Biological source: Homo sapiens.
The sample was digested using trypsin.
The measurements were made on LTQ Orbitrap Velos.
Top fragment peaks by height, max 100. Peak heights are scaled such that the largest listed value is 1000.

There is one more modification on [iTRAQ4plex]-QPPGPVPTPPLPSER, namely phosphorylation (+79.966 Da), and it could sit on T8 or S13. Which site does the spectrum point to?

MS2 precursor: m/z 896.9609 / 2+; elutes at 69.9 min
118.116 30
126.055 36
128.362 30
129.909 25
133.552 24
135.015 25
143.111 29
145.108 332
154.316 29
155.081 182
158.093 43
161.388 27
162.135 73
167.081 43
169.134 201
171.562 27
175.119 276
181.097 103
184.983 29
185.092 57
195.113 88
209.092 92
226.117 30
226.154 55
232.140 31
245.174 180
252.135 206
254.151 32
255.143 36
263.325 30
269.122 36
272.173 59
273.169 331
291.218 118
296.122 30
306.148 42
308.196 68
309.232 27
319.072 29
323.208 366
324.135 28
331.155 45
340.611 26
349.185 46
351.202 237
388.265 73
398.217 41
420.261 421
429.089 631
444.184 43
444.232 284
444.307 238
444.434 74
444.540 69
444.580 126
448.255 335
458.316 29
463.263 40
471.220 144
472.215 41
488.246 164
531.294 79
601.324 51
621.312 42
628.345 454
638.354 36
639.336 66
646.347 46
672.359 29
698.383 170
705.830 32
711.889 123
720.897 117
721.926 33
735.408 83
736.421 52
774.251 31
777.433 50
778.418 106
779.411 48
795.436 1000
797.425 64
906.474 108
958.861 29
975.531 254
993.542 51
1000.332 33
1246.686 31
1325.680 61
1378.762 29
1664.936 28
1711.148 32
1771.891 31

So it is T8: [iTRAQ4plex]-QPPGPVPT[Phospho]PPLPSER. Agreement with y4 at 488.246, y6 at 698.383 and y7 at 795.436 is found for T8 but not for S13.

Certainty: very strong
Fragment ions: 145.108 [cleaved tag] | 158.093 [y1-NH3] | 175.119 [y1] | 245.174 [a1] | 252.135 [internal PPG] | 254.151 [internal GPV] | 273.169 [b1] | 308.196 [internal PPL] | 349.185 [internal PPGP] | 351.202 [internal PGPV] | 398.217 [y7^2] | 448.255 [internal PPGPV] | 471.220 [y4-NH3] | 488.246 [y4] | 601.324 [y5] | 698.383 [y6] | 711.889 [y14-H3PO4^2] | 795.436 [y7] | 975.531 [y9-H3PO4]